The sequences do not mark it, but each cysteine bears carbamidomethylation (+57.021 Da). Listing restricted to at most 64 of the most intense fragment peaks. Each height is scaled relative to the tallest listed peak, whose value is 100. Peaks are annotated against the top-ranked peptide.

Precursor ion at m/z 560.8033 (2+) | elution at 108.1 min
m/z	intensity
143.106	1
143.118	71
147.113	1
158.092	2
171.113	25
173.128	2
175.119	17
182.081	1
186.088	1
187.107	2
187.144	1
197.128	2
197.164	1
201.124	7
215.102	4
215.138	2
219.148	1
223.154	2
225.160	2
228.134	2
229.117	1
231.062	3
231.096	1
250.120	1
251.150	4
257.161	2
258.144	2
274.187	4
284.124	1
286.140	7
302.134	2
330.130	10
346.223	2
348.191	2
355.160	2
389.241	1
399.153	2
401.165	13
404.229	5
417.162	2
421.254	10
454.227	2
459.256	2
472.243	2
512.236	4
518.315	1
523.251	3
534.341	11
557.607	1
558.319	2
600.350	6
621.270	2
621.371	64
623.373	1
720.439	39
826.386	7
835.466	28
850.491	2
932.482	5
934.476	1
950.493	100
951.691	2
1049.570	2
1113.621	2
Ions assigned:
  143.12 a2+
  158.09 y1-NH3+
  171.11 b2+
  173.13 internal SL-CO
  175.12 y1+
  187.11 internal VS
  201.12 internal SL
  215.10 internal VD
  231.06 internal DD
  257.16 y2-NH3+
  258.14 a3+
  274.19 y2+
  284.12 internal DVS-H2O
  286.14 b3+
  302.13 internal DVS
  330.13 internal VDD
  348.19 internal SLF
  401.17 b4+
  404.23 y3-NH3+
  417.16 internal DDVS
  421.25 y3+
  534.34 y4+
  621.37 y5+
  720.44 y6+
  835.47 y7+
  932.48 y8-H2O+
  950.49 y8+
  1049.57 y9+
Call: AVDDVSLFVR
P(correct): 0.99
PTMs: none | Chemical formula: C50H81N13O16 | Species: Bdellovibrio bacteriovorus | Measured neutral mass: 1119.592 Da

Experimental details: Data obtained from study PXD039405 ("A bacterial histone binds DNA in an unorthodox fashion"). Experimental condition: organism: Bdellovibrio bacteriovorus; material: cells; extract: whole cell extract; method: Q Exactive, HCD, 120 min gradient. Digest: trypsin. Ion dissociation was performed by HCD.